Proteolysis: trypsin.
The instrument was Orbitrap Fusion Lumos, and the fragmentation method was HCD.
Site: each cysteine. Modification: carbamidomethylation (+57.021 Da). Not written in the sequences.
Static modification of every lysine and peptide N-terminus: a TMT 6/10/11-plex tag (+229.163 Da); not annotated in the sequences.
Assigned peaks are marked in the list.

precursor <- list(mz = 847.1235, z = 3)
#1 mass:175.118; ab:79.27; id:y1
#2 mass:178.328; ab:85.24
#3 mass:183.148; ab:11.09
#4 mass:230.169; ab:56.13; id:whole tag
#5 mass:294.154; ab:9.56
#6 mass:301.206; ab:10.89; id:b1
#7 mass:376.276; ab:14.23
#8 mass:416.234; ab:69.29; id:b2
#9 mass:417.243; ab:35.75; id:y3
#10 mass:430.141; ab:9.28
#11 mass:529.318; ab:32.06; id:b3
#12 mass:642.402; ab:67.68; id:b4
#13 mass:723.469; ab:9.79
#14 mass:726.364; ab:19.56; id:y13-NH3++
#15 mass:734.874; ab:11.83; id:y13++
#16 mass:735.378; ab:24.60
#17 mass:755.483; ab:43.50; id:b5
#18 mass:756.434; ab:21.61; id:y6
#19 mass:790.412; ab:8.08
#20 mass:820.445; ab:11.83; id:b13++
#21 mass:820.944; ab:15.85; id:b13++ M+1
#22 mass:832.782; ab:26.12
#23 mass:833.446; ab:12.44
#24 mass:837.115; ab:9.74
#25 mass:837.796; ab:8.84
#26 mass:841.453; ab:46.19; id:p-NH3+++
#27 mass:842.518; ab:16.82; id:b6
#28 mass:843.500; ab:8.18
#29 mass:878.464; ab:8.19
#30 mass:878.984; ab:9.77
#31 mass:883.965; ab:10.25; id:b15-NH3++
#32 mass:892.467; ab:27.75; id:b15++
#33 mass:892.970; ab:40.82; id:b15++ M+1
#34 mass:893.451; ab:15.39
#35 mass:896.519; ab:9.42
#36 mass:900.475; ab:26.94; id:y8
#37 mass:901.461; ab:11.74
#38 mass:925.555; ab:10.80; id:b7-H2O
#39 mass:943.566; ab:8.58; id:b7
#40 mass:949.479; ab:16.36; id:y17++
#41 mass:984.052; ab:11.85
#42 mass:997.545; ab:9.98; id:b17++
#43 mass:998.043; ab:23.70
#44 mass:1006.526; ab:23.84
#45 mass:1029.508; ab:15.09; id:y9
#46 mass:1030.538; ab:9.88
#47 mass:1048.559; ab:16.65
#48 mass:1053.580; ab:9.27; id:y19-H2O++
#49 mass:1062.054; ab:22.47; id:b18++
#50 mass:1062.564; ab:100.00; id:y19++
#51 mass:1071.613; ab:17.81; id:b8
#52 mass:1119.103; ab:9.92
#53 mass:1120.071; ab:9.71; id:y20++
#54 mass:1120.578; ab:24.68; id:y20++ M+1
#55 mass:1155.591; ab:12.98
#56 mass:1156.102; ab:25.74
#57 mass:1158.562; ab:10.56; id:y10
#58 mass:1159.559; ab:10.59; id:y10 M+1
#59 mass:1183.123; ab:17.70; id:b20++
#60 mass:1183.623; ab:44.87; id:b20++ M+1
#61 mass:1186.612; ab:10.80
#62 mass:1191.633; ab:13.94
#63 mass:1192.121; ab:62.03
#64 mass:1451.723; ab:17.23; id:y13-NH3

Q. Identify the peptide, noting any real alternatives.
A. ADLLLSTQPGREEGSPLELER (0.99)